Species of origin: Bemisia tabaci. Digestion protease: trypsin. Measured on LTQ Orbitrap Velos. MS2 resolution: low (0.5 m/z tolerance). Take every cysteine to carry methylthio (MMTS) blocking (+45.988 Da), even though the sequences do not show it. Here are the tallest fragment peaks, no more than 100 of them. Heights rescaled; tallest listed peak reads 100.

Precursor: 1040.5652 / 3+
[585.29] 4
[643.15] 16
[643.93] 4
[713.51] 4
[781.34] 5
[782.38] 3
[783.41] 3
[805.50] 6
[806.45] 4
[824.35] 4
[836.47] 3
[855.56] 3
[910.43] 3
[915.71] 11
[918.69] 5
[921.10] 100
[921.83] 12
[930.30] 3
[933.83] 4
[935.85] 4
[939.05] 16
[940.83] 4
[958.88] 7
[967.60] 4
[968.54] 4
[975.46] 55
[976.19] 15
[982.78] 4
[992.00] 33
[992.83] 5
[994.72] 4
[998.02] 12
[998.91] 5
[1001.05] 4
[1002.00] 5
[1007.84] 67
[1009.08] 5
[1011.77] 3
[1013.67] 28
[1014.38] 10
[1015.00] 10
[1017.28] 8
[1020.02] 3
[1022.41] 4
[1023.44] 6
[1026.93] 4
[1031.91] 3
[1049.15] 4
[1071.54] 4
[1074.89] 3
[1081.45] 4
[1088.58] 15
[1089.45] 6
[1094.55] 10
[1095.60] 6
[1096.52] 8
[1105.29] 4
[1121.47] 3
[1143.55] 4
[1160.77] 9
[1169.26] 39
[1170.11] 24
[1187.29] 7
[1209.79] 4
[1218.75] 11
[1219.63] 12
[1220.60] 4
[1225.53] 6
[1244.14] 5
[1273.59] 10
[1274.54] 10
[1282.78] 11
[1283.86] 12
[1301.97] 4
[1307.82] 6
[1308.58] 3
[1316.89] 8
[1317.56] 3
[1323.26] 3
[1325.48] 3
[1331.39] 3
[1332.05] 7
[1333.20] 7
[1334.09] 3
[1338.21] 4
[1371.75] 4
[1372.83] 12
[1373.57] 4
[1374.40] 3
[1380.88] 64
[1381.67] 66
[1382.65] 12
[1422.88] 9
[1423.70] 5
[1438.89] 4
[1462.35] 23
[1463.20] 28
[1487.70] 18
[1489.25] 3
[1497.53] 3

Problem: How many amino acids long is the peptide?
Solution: Its length is 27 residues.

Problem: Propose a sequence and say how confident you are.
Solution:
* VPYPVQVPVDRPYPVEVPRPYPVTVEK (very strong)

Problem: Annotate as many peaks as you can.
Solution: 643.15 [y11++], 805.50 [y14++], 921.10 [y24+++], 975.46 [y25+++], 992.00 [b26+++], 1007.84 [y26+++ or b18-H2O++], 1013.67 [y17++], 1088.58 [y9], 1089.45 [y9 iso1], 1094.55 [b10 or b19++], 1169.26 [y20++], 1218.75 [y21++], 1273.59 [b22++ or y22-H2O++], 1282.78 [y22++], 1380.88 [y24++], 1422.88 [b25++], 1462.35 [y25++], 1487.70 [b26++]

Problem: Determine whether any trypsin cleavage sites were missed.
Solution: No missed cleavages.